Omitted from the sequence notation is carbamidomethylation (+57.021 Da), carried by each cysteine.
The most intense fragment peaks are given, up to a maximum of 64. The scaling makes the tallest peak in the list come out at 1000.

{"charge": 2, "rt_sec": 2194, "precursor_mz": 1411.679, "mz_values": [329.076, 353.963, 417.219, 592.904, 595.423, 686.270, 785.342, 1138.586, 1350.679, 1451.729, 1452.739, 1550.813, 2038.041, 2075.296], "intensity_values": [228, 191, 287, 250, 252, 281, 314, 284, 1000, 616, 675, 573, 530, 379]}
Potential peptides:
#1 SSGGGGDPAVSLEGTVTPDFFNSILNQR (probable)
Theoretical neutral mass: 2821.3519 Da
Residues the ladder does not order: S1-A9, S11-T15, P18-D19, F20-L25, N26-R28
Fragment matches:
y3+: 417.219
y9+: 1138.586
y11+: 1350.679
y12+: 1451.729
y13+: 1550.813
y18+: 2038.041
b9+: 686.270
b10+: 785.342
y12+ iso1: 1452.739

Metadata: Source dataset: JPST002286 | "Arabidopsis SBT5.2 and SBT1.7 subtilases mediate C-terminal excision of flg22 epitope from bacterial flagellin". Sample details: organism: Arabidopsis thaliana; strain: Columbia; material: native 2D gel piece of submerged culture medium; genotype: wild type; medium: B5 liquid medium with 1% sucrose; extract: in-gel Lys-C/trypsin digest. Proteins were cut into peptides with trypsin. Data were collected with HCD fragmentation on Q Exactive.